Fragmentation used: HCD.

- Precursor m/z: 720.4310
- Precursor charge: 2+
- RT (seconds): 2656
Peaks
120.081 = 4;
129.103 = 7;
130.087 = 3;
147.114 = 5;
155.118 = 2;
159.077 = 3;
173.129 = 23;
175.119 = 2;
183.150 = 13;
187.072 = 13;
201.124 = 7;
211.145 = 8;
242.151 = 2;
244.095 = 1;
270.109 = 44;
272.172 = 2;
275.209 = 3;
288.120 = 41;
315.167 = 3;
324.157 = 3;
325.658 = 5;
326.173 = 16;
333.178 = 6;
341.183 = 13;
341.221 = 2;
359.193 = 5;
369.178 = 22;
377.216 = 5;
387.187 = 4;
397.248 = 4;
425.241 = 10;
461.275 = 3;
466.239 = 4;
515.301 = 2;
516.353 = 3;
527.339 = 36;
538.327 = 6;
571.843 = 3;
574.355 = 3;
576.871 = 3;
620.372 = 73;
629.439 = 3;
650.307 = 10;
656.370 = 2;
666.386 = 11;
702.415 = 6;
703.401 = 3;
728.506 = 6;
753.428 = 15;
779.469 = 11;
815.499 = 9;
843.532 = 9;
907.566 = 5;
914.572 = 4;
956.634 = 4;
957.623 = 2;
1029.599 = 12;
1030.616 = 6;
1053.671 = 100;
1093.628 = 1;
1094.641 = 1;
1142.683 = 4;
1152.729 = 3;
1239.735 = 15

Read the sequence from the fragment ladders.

The neutral mass of the precursor (m/z 720.4310, 2+) is 1438.847 Da.

From a start of water plus a proton (19.018), the y ions read from the C-terminal end:
y1 147.114: +128.096 = K
y(n) 333.178: +186.064 = possibly W, or A + D, or E + G
y(n) 461.275: +128.097 = K
y(n) 574.355: +113.080 = L/I
y(n) 702.415: +128.060 = Q
y(n) 815.499: +113.084 = L/I
y(n) 914.572: +99.073 = V
y(n) 1029.599: +115.027 = D
y(n) 1142.683: +113.084 = L/I
y(n) 1239.735: +97.052 = P
Subtracting the last y ion from MH+: 200.12 = possibly L/I + S, or T + V

Putting the steps together: (200.12 Da)PLDVLQLK(186.064 Da)K. This is not a full sequence. Leu and Ile weigh the same, so both are written L.

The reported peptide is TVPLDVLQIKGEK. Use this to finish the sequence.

TV accounts for the 200.12 gap (calc. 200.116).
GE accounts for the 186.064 gap (calc. 186.064).
Calculated mass 1438.840 Da; observed 1438.847 Da.

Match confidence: very strong, 99%
Peak assignments: y(1) = 147.114 | y(3) = 333.178 | y(4) = 461.275 | y(5) = 574.355 | y(6) = 702.415 | y(7) = 815.499 | y(8) = 914.572 | y(9) = 1029.599 | y(9)²⁺ = 515.301 | y(10) = 1142.683 | y(10)²⁺ = 571.843 | y(11) = 1239.735 | y(11)²⁺ = 620.372 | b(2) = 201.124 | y(1)-H2O = 129.103 | y(1)-NH3 = 130.087 | y(3)-H2O = 315.167 | a(2) = 173.129 | int PLD = 326.173 | int VLQ = 341.221 | int VPLD = 425.241 | int PLDVL = 538.327 | int PLDVLQ = 666.386